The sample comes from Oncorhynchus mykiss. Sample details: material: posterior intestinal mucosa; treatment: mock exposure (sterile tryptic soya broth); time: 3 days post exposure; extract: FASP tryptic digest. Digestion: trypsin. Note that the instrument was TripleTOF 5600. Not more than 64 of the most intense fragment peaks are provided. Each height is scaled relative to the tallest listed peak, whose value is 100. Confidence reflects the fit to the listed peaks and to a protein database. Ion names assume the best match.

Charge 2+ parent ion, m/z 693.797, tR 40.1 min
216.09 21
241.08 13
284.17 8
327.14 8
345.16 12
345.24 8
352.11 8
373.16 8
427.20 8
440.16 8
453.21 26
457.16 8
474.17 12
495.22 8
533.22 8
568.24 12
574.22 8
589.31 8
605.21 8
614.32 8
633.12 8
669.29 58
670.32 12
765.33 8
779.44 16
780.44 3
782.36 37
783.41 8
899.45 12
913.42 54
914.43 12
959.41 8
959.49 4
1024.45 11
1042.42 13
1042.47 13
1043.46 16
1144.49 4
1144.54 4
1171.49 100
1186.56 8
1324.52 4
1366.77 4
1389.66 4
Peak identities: 453.21 is y3 +YDR | 568.24 is y4 +D | 669.29 is y5 +T | 782.36 is y6 +I | 913.42 is y7 +M | 1171.49 is y9 +EE | 216.09 is b2 +SQ | 765.33 is y6-NH3 | 1024.45 is y8-H2O | 327.14 is b3-H2O | 457.16 is b4-NH3
Best hit: SQEEMITDYDR
Est. probability: 99%
Modifications: none
Formula: C56H87N15O24S
Calculated monoisotopic mass: 1385.5769 Da
Share of listed intensity explained: 54%
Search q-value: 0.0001
Residues whose order the peaks leave open: S1-Q2, Y9-R11